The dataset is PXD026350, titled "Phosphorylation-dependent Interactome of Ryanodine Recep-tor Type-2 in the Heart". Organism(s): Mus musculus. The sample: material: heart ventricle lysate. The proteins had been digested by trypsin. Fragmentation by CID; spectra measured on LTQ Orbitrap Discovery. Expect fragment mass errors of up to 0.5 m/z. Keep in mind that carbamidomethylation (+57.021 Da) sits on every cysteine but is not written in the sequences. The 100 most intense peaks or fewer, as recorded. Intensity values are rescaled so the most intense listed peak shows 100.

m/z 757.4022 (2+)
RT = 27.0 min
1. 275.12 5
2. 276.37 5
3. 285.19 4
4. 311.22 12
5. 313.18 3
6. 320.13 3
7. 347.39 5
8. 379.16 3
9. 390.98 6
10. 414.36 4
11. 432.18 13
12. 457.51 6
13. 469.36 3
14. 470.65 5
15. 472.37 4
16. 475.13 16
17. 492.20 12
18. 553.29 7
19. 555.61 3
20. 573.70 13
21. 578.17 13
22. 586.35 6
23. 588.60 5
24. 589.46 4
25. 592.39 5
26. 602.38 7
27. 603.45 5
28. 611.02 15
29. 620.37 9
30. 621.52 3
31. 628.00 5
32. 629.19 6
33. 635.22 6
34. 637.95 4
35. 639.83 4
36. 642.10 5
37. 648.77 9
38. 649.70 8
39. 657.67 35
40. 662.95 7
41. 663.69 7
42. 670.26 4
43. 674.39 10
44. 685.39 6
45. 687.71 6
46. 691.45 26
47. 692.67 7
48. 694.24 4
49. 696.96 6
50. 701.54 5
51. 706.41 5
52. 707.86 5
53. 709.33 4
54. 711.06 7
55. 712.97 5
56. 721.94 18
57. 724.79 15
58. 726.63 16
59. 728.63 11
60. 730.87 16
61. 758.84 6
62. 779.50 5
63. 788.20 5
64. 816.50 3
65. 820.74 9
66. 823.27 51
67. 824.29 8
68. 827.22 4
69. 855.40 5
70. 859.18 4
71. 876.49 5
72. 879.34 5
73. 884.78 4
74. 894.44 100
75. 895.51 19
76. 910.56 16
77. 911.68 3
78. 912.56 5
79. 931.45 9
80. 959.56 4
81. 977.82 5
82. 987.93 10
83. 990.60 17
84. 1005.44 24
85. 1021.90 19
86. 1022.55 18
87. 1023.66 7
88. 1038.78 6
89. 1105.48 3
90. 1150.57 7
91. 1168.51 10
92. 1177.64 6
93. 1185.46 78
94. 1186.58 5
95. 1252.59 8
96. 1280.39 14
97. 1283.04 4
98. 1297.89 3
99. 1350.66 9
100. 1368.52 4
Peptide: LSKYQASTSNTVSK - 99%
Molecular formula: C64H108N18O24 | Monoisotopic mass: 1512.7784 Da | Error: +7.6 ppm | Matched intensity: 50% | Backbone bonds with an ion: 7 of 13 | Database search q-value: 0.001 | Precursor neutral mass: 1512.790 Da | Order not shown by the fragments: L1-S2, S7-T8, S9-V12, S13-K14
Ion assignments: b3-H2O (311.22); b4-NH3 (475.13); b4 (492.20); a5 (592.39); b5-H2O (602.38); b5 (620.37); b5 M+1 (621.52); y6 (635.22); y12^2+ (657.67); b6-NH3 (674.39); b6 (691.45); y8 (823.27); y8 M+1 (824.29); b8 (879.34); y9 (894.44); y9 M+1 (895.51); y10-NH3 (1005.44); y10 (1022.55); y10 M+1 (1023.66); y11-NH3 (1168.51); y11 (1185.46); y11 M+1 (1186.58); a12 (1252.59); b12 (1280.39); b13-NH3 (1350.66)